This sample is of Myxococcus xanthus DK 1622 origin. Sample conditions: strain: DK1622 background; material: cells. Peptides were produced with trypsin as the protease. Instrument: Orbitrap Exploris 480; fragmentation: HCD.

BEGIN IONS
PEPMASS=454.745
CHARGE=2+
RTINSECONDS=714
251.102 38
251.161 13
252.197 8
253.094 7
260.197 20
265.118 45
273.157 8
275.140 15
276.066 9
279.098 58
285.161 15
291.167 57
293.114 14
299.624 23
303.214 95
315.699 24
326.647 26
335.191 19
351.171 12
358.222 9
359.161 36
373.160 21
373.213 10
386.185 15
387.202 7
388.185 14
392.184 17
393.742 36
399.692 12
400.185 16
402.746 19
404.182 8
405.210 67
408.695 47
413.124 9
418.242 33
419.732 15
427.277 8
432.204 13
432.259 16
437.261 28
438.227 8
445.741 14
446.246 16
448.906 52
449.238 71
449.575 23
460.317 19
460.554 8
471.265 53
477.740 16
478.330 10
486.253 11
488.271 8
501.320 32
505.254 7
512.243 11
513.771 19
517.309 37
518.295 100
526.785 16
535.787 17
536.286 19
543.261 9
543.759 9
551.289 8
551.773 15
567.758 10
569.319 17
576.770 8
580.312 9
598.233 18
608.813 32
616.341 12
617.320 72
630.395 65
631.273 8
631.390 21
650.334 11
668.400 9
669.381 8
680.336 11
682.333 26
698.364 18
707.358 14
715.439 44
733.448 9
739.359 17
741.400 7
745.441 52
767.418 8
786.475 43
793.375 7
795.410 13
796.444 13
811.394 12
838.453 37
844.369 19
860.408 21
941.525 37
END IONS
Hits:
1. YDLVDKR | 0.95
Modifications: none
Share of listed intensity explained: 18%
Protein match: 4-hydroxyphenylpyruvate dioxygenase (hppD, Q1D8M0)
Assigned peaks: 251.102 (a_2); 279.098 (b_2); 303.214 (y_2); 315.699 (y_5(2+)); 373.213 (y_6(2+)); 392.184 (b_3); 418.242 (y_3); 445.741 (p-H2O(2+)); 446.246 (p-H2O(2+) iso1); 517.309 (y_4); 630.395 (y_5)